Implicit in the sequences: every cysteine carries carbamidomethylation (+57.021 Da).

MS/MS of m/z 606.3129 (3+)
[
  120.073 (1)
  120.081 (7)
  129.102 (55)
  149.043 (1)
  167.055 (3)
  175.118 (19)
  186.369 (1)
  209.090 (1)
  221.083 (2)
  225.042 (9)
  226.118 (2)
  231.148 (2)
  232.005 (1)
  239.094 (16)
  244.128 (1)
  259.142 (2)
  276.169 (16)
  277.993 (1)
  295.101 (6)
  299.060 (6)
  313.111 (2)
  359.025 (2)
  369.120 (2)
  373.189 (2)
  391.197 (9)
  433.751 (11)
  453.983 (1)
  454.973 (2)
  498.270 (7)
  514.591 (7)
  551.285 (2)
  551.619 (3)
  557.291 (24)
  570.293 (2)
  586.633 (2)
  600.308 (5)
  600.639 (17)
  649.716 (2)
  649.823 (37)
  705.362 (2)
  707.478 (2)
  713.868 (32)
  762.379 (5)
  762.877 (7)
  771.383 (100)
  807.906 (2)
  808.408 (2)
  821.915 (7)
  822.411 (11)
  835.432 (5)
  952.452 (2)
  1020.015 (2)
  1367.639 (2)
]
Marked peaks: {"175.118": "y1", "433.751": "y7++", "498.270": "y8++", "649.823": "y11++", "713.868": "y12++", "771.383": "y13++", "514.591": "y13+++", "835.432": "y14++", "557.291": "y14+++", "276.169": "b2", "391.197": "b3", "821.915": "b14++", "705.362": "y12-NH3++", "762.379": "y13-H2O++", "762.877": "y13-NH3++", "259.142": "b2-NH3", "373.189": "b3-H2O", "600.308": "parent-H2O+++", "600.639": "parent-NH3+++", "244.128": "int. KD", "120.081": "Imm-F", "822.411": "b14++ M+1"}
Candidates, best first:
1. FKDKSSEEAVREVHR | 0.99
Modified residues: none | Molecular formula: C77H125N25O26 | Monoisotopic mass: 1815.9228 Da | Bonds covered: 7 of 14 | Organism: Homo sapiens | Order not fixed by the main ion series: S5-E7, A9-H14

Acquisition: Origin (species): Homo sapiens. The digest was prepared with trypsin. Fragmentation by HCD.